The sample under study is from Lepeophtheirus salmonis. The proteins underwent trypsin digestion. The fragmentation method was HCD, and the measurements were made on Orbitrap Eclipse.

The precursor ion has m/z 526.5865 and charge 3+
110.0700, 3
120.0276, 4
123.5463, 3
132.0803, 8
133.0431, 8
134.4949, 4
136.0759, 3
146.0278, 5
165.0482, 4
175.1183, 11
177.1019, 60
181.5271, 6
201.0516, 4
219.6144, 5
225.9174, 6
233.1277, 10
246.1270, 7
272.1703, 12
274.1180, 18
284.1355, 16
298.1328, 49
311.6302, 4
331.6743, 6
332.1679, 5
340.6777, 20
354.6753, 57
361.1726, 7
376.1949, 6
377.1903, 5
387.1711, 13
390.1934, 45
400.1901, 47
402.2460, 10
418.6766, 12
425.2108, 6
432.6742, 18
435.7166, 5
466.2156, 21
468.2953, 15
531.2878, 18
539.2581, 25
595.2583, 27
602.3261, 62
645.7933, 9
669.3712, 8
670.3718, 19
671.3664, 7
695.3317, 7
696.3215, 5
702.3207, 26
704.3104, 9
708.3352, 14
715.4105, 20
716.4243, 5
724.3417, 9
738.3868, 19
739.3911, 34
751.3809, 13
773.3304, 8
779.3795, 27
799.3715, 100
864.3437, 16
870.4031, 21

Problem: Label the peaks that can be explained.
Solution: 175.1183: y1, 425.2108: y3, 539.2581: y4, 702.3207: y5, 799.3715: y6, 400.1901: y6^2, 870.4031: y7, 466.2156: b4, 595.2583: b5, 298.1328: b5^2, 708.3352: b6, 354.6753: b6^2, 779.3795: b7, 390.1934: b7^2, 751.3809: a7, 110.0700: imm H, 136.0759: imm Y

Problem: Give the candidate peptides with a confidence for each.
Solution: GRDHELAPYNSYR (confidence 0.99)

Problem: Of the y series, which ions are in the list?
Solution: y1, y3, y4, y5, y6 and y7.